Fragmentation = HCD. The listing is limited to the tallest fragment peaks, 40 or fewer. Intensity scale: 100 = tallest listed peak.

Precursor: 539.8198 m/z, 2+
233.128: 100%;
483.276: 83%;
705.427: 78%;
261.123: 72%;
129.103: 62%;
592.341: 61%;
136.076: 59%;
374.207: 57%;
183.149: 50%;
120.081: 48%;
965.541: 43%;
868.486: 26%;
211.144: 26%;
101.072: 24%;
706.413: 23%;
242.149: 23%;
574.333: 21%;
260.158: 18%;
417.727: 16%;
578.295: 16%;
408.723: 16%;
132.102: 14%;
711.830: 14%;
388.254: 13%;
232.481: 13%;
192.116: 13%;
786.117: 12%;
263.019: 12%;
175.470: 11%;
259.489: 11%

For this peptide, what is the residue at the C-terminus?
Leucine or isoleucine (L/I).

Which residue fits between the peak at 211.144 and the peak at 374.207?
Observed difference: 163.063. Matching residue: tyrosine (Y). Residue mass: 163.063.

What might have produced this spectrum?
IPYLGFKQI 99%

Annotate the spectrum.
132.102 (y1) | 260.158 (y2) | 388.254 (y3) | 592.341 (y5) | 705.427 (y6) | 868.486 (y7) | 965.541 (y8) | 483.276 (y8++) | 211.144 (b2) | 374.207 (b3) | 242.149 (y2-H2O) | 183.149 (a2) | 233.128 (internal PY-CO) | 261.123 (internal PY) | 578.295 (internal PYLGF) | 101.072 (imm Q) | 120.081 (imm F) | 136.076 (imm Y)